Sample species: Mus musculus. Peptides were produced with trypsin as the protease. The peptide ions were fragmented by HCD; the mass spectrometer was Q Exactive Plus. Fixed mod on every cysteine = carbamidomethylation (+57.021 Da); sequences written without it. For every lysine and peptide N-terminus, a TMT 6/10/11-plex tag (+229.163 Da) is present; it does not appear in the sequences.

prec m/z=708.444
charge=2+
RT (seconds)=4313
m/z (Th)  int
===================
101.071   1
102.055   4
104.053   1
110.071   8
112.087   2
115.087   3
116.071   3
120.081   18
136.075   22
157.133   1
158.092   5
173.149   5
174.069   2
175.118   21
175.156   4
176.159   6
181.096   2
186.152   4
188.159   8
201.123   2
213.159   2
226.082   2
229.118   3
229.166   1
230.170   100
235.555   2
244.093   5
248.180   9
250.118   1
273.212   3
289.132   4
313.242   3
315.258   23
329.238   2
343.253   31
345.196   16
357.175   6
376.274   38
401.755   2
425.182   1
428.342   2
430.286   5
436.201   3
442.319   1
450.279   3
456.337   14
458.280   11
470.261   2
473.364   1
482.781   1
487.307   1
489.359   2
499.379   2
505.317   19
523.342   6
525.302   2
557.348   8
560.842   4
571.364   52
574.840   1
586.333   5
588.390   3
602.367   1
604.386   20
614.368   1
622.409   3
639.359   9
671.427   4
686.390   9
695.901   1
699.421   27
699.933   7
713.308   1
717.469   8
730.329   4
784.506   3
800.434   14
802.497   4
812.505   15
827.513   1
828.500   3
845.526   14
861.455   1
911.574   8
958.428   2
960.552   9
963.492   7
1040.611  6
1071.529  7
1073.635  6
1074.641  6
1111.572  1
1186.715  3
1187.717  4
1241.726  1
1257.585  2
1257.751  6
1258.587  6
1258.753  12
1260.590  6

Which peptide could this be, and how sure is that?
LLDQIVEK - 0.99

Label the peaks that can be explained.
376.274 is y1, 505.317 is y2, 604.386 is y3, 717.469 is y4, 845.526 is y5, 960.552 is y6, 1073.635 is y7, 343.253 is b1, 456.337 is b2, 571.364 is b3, 699.421 is b4, 812.505 is b5, 911.574 is b6, 1040.611 is b7, 487.307 is y2-H2O, 827.513 is y5-H2O, 828.500 is y5-NH3, 315.258 is a1, 428.342 is a2, 671.427 is a4, 784.506 is a5, 699.933 is p-NH3 2+, 357.175 is internal-LDQ, 470.261 is internal-LDQI, 101.071 is imm. Q, 102.055 is imm. E, 230.170 is cleaved tag, 1074.641 is y7 iso1

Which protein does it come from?
Far upstream element-binding protein 1 (Fubp1, Q91WJ8), residues 159 to 166.

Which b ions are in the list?
b1, b2, b3, b4, b5, b6 and b7.